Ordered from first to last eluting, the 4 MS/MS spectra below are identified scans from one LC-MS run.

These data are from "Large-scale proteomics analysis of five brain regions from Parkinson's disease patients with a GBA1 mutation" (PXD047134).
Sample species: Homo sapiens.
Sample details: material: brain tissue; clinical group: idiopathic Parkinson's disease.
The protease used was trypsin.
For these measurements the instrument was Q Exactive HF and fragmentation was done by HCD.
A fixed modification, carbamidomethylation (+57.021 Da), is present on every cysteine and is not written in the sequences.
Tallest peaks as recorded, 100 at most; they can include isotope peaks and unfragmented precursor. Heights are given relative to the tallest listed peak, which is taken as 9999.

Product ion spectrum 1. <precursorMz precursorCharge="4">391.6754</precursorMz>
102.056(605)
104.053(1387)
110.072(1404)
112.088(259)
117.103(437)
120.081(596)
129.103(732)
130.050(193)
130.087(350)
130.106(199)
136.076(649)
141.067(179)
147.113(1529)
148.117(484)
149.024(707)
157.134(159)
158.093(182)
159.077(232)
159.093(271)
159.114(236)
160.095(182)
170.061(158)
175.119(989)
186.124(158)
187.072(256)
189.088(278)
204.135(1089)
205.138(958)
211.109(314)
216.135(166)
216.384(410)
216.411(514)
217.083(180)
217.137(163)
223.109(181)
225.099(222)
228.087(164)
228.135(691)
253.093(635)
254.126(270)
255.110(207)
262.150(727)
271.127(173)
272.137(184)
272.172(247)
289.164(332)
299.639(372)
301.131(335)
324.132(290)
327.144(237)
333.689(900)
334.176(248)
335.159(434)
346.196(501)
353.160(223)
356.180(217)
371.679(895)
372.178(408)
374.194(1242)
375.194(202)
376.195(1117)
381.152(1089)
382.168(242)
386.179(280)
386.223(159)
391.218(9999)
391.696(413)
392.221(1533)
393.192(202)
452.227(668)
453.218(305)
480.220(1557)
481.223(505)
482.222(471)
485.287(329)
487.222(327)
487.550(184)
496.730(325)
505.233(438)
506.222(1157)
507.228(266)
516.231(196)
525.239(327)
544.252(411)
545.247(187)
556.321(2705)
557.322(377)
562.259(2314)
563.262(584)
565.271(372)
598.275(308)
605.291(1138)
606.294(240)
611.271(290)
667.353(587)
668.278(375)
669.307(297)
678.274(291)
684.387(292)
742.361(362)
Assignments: y1 +R 175.119, y2 +S 262.150, y4 +DE 506.222, y5 +V 605.291, y6 +H 742.361, y6 2+ 371.679, y7 2+ +Y 453.218, y8 2+ +S 496.730, y9 2+ +G 525.239, b3 +NRD 386.179, y1-NH3 158.093, y9-H2O 2+ 516.231, b2-NH3 254.126, Imm-E 102.056, Imm-H 110.072, Imm-R-NH3 112.088, Imm-Y 136.076, y6 2+ isotope 372.178, y4 isotope 507.228, y5 isotope 606.294
Assignment: NRDEGSYHVDESR
Certainty: 99%
Modified residues: none
Intensity explained: 18%
Likely also present: DHAGVMGESNR, charge 3, m/z 391.51; its peaks: b2 253.093, y2 289.164, b3 324.132, y3 376.195, b4 381.152, b5 480.220, y5 562.259

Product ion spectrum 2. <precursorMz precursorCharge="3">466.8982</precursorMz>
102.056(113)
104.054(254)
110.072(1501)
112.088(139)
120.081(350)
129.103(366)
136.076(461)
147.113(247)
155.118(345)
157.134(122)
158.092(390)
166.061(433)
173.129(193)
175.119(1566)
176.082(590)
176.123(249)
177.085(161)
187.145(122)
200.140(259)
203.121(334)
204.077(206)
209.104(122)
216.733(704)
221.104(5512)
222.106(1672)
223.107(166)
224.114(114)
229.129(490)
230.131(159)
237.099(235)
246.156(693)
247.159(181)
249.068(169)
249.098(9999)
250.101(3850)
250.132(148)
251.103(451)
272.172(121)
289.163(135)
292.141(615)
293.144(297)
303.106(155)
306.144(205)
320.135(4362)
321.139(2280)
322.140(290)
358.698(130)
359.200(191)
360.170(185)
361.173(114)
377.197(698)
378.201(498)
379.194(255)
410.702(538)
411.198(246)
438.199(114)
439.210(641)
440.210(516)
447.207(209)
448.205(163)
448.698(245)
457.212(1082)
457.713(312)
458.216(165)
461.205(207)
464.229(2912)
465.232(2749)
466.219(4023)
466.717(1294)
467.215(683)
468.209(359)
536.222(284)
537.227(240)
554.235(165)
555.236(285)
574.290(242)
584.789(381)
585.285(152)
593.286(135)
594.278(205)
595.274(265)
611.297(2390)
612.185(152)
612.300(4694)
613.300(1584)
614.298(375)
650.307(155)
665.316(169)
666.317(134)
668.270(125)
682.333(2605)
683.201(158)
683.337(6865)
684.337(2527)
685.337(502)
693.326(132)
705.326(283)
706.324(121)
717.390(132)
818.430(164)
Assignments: y1 +R 175.119, y3 +GG 289.163, y5 +GD 461.205, y6 +L 574.290, y11 2+ 584.789, y12 2+ +M 650.307, y1-NH3 158.092, a2 203.121, Imm-E 102.056, Imm-M 104.054, Imm-H 110.072, Imm-R-NH3 112.088, y1 isotope 176.123, y11 2+ isotope 585.285
Assignment: VMSQEHLLGDGGR
Certainty: 90%
Modified residues: none
Intensity explained: 7%

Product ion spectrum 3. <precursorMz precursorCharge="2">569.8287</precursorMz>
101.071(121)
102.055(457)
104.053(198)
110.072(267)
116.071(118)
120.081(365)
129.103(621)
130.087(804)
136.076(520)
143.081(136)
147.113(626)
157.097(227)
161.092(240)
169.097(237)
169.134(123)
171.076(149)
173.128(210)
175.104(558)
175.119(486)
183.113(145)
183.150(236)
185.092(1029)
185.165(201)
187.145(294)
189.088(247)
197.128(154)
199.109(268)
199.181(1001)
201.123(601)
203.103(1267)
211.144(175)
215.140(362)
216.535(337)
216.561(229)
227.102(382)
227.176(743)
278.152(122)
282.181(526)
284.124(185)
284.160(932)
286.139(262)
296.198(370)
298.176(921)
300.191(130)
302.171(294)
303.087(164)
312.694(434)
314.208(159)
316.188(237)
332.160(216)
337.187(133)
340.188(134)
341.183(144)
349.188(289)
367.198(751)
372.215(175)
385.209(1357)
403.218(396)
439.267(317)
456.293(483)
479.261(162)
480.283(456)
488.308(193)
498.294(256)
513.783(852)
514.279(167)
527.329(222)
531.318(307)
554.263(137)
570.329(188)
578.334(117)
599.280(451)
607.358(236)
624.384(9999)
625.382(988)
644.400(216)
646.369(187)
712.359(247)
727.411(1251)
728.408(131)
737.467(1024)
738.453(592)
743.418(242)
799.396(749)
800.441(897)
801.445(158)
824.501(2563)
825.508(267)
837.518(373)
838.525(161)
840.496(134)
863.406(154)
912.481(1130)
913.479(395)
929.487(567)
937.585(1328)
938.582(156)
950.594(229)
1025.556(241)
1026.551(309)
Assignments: y1 +R 175.119, y5 599.280, y6 +L 712.359, y7 +S 799.396, y8 +L 912.481, y9 +L 1025.556, b2 +IL 227.176, y3-NH3 332.160, a2 199.181, Imm-Y 136.076, y8 isotope 913.479, y9 isotope 1026.551
Assignment: ILLSLSYSSR
Certainty: 90%
Modified residues: none
Intensity explained: 13%
Likely also present: TTLSLPAPAIR, charge 2, m/z 570.34; its peaks: b2 203.103, b3 316.188, b4 403.218, y4 456.293, y5 527.329, y6 624.384, y7 737.467, y8 824.501, y9 937.585

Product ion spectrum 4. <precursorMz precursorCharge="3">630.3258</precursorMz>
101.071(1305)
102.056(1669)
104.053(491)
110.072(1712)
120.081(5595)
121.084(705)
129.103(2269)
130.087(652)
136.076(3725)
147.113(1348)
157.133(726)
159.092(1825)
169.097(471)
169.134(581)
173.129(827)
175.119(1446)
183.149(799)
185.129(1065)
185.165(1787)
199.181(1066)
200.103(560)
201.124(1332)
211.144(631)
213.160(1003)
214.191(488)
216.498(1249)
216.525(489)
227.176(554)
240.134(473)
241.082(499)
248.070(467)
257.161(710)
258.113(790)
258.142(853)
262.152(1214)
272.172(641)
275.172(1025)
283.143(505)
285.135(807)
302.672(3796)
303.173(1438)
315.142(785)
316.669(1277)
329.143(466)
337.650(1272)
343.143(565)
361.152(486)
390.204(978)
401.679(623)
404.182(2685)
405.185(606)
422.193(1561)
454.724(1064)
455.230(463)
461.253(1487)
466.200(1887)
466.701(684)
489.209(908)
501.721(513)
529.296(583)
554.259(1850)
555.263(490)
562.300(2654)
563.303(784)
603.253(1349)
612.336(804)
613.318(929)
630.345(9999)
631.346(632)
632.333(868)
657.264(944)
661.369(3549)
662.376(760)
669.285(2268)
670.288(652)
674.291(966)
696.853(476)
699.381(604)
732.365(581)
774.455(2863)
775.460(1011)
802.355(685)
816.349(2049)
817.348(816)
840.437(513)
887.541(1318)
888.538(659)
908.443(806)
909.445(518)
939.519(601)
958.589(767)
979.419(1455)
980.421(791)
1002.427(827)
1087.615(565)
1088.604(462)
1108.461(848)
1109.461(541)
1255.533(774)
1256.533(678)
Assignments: y1 +K 147.113, y2 +Q 275.172, y3 +W 461.253, y4 +T 562.300, y5 +V 661.369, y6 +I 774.455, y7 +L 887.541, y8 +A 958.589, y9 +E 1087.615, b2 +CS 248.070, b3 +L 361.152, b4 +Q 489.209, b5 +N 603.253, b6 +A 674.291, b7 +Q 802.355, b9 +EA 1002.427, y1-H2O 129.103, y1-NH3 130.087, y2-H2O 257.161, y2-NH3 258.142, b3-H2O 343.143, b6-NH3 657.264, Imm-Q 101.071, Imm-E 102.056, Imm-W 159.092, y4 isotope 563.303, y5 isotope 662.376, y6 isotope 775.460, y7 isotope 888.538
Assignment: CSLQNAQEALIVTWQK
Certainty: 99%
Modified residues: only the fixed ones
Intensity explained: 30%